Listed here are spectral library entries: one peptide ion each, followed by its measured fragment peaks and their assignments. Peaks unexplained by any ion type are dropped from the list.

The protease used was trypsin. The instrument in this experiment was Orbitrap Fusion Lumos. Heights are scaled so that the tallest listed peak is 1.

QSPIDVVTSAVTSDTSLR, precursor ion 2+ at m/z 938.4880
158.0930	0.05 = y(1)-NH3
173.1295	0.04 = int(VT-CO)
175.1189	0.15 = y(1)
183.1129	0.03 = int(VT-H2O)
183.1489	0.11 = int(PI-CO)
185.0895	0.03 = int(SP)
198.0877	0.08 = b(2)-H2O
201.1236	0.08 = int(VT)
211.1431	0.09 = int(PI)
216.0976	0.06 = b(2)
295.1402	0.04 = b(3)-H2O
296.1216	0.04 = b(3)-NH3
326.1707	0.74 = int(PID)
409.2066	0.05 = b(4)-NH3
413.2030	0.08 = int(SPID)
425.2403	0.20 = int(PIDV)
476.2803	0.29 = y(4)
523.2512	0.07 = b(5)-H2O
524.2338	0.12 = b(5)-NH3
623.3070	0.07 = b(6)-NH3
678.3379	0.09 = y(6)
779.3810	0.19 = y(7)
878.4602	0.12 = y(8)
929.4780	0.06 = p-H2O 2+
949.4899	0.15 = y(9)
1036.5209	0.53 = y(10)
1119.5542	0.09 = y(11)-H2O
1137.5668	1.00 = y(11)
1236.6328	0.79 = y(12)
1335.7061	0.28 = y(13)
1450.7263	0.46 = y(14)
1563.8254	0.09 = y(15)
1660.8613	0.16 = y(16)
Posterior probability: 0.99

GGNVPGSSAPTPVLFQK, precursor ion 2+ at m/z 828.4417
147.1129	0.15 = y(1)
155.0809	0.15 = int(PG)
169.1331	0.17 = int(VP-CO)
172.0717	0.08 = int(GN)
181.0969	0.06 = int(PT-H2O)
197.1288	0.11 = int(VP)
199.1054	0.12 = int(PT)
229.0930	0.99 = b(3)
242.1132	0.12 = int(PGS)
258.1443	0.11 = y(2)-NH3
300.1655	0.29 = a(4)
310.2122	0.25 = int(PVL)
311.1340	0.13 = b(4)-NH3
328.1609	0.10 = b(4)
395.2266	0.15 = int(PTPV)
422.2407	0.18 = y(3)
508.3120	0.10 = int(PTPVL)
535.3219	0.21 = y(4)
731.4424	0.75 = y(6)
929.5438	0.86 = y(8)
1000.5798	0.22 = y(9)
1231.6709	0.22 = y(12)
1328.7174	1.00 = y(13)
Posterior probability: 0.99

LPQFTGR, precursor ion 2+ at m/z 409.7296
101.0706	0.05 = Q immonium
120.0804	0.14 = F immonium
158.0924	0.05 = y(1)-NH3
175.1188	0.12 = y(1)
183.1490	0.07 = a(2)
211.1441	0.03 = b(2)
215.1145	0.03 = y(2)-NH3
226.1186	0.20 = int(PQ)
231.1129	0.25 = int(FT-H2O)
232.1407	0.05 = y(2)
248.1400	0.03 = int(QF-CO)
249.1236	0.03 = int(FT)
276.1355	0.03 = int(QF)
316.1615	0.04 = y(3)-NH3
333.1887	0.18 = y(3)
373.1891	0.03 = int(PQF)
463.2300	0.04 = y(4)-NH3
480.2573	0.87 = y(4)
590.3048	0.27 = y(5)-H2O
591.2899	0.41 = y(5)-NH3
608.3154	0.96 = y(5)
688.3418	0.24 = y(6)-NH3
705.3687	1.00 = y(6)
Posterior probability: 0.99